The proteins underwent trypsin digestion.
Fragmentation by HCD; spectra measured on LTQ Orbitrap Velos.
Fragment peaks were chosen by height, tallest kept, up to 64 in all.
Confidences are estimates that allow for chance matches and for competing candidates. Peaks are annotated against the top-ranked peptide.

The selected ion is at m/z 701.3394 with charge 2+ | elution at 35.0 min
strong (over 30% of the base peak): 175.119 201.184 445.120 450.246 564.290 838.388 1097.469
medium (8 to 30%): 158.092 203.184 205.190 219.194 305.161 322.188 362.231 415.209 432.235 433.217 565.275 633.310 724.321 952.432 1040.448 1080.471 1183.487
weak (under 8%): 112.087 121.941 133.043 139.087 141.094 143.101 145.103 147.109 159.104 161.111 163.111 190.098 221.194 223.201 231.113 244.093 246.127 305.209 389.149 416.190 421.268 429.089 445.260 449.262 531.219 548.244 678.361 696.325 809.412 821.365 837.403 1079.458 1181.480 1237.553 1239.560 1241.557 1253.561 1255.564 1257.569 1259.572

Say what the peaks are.
m/z 175.119: y1
m/z 322.188: y2
m/z 450.246: y3
m/z 565.275: y4
m/z 678.361: y5
m/z 838.388: y6
m/z 1040.448: y8
m/z 362.231: b1
m/z 449.262: b2
m/z 564.290: b3
m/z 724.321: b4
m/z 837.403: b5
m/z 952.432: b6
m/z 1080.471: b7
m/z 158.092: y1-NH3
m/z 305.161: y2-NH3
m/z 432.235: y3-H2O
m/z 433.217: y3-NH3
m/z 548.244: y4-NH3
m/z 821.365: y6-NH3
m/z 421.268: a2
m/z 696.325: a4
m/z 809.412: a5
m/z 244.093: int. DQ
m/z 389.149: int. DC[+57.0215]I
m/z 112.087: R-NH3 immonium
m/z 133.043: C(cam) immonium
m/z 305.209: intact tag

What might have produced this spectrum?
[+304.2054]-GSDC[+57.0215]IDQFR
Assignment confidence: very strong, 99%

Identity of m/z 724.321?
The peak at m/z 724.321 is assigned to b4, which represents the first 4 residues (GSDC), charge 1+.

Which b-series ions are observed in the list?
b1, b2, b3, b4, b5, b6 and b7.

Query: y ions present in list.
y1, y2, y3, y4, y5, y6 and y8.

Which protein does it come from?
Mitochondrial intermembrane space import and assembly protein 40 (Chchd4, Q5BJN5, Rattus norvegicus), residues 84 to 92 (shared; other genes: 1).